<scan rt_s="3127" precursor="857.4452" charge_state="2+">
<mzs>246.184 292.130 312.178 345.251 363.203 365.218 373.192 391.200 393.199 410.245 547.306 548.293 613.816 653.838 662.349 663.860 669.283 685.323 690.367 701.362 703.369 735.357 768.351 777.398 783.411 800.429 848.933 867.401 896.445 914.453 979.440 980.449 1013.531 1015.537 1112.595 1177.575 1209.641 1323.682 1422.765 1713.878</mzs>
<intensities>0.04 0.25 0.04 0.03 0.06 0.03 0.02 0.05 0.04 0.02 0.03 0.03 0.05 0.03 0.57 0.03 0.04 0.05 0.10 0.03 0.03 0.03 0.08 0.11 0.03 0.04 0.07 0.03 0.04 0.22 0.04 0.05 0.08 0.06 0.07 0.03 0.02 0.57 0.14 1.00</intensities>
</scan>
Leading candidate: SGFVPNVVHSSEEVVK - 99%
Chemical formula: C76H120N20O25
Theoretical neutral mass: 1712.8733 Da
Precursor mass error: +1.5 ppm
Bond coverage: 10 of 15
From protein: Ras-related protein Rab-39B (RAB39B, Q96DA2)
Residues: 191-206
Measured neutral mass: 1712.876 Da
Peak identities: 246.184 = y2 +VK; 345.251 = y3 +V; 690.367 = y6 +SEE; 777.398 = y7 +S; 914.453 = y8 +H; 1013.531 = y9 +V; 1112.595 = y10 +V; 613.816 = y11^2+ +N; 1323.682 = y12 +P; 662.349 = y12^2+; 1422.765 = y13 +V; 292.130 = b3 +SGF; 391.200 = b4 +V; 701.362 = b7 +PNV; 800.429 = b8 +V; 685.323 = b13^2+; 896.445 = y8-18; 548.293 = y10-17^2+; 653.838 = y12-17^2+; 703.369 = y13-17^2+; 373.192 = b4-18; 783.411 = b8-17; 363.203 = a4; 848.933 = p-17^2+; 1713.878 = p

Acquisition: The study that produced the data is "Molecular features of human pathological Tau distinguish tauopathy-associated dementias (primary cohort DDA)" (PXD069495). Origin (species): Homo sapiens. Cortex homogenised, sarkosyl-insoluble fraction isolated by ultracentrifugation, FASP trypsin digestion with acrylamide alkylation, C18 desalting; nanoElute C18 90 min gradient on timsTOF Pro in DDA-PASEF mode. Sample conditions: material: cerebral cortex; clinical group: chronic traumatic encephalopathy; extract: sarkosyl-insoluble fraction. The protease used was trypsin. The measurements were made on timsTOF Pro.